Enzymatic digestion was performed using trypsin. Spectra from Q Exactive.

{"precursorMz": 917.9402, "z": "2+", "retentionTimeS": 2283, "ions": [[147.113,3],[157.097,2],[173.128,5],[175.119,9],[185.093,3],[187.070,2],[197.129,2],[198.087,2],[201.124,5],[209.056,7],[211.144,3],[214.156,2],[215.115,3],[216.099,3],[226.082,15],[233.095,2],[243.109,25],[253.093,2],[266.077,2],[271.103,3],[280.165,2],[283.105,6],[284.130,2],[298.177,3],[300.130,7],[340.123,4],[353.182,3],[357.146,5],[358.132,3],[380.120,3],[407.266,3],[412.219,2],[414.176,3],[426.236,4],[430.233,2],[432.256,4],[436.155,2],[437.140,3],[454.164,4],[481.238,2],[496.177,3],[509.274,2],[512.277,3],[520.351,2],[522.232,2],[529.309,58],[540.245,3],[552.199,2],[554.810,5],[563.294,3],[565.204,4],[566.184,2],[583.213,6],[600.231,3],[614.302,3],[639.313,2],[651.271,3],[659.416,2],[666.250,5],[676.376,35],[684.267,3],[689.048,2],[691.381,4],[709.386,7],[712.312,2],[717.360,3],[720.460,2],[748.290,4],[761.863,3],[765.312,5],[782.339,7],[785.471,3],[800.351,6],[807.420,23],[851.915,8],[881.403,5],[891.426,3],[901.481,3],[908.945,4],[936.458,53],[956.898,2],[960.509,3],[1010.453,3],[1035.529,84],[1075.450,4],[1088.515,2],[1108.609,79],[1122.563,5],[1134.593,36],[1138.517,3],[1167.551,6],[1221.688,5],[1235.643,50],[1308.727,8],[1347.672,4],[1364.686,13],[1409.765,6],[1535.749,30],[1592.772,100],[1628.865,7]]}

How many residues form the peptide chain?
It has 18 residues.

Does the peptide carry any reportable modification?
Negative.

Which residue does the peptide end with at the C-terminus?
R = arginine.

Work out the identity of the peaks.
y16 = 1592.77 | y9 = 1035.53 | y5 = 529.31 | y8 = 936.46 | y11 = 1235.64 | y10 = 1134.59 | y6 = 676.38 | y15 = 1535.75 | b2 = 243.11 | y7 = 807.42 | b2-NH3 = 226.08 | y12 = 1364.69 | y1 = 175.12 | y17-H2O^2+ = 851.92 | b3 = 300.13 | b9-H2O = 782.34 | b7-NH3 = 583.21 | b3-NH3 = 283.11 | b9 = 800.35 | internal TV = 201.12 | internal TV-CO = 173.13 | b10-H2O = 881.40 | b4-NH3 = 340.12 | y4 = 432.26 | b6-NH3 = 454.16 | y5-NH3 = 512.28 | b7 = 600.23 | b11-H2O = 1010.45 | b5 = 414.18 | a2 = 215.12 | internal GE = 187.07

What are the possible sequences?
NQGGGGETVVEMFPSGLR
Conf.: secure
Apparently also in the isolation window: PSLQTSLPPELANNVVR, 2+, precursor 918.00. Ions: b2 = 185.09 | b3 = 298.18 | b4 = 426.24 | y10 = 1108.61 | y11 = 1221.69 | y12 = 1308.73 | y13 = 1409.77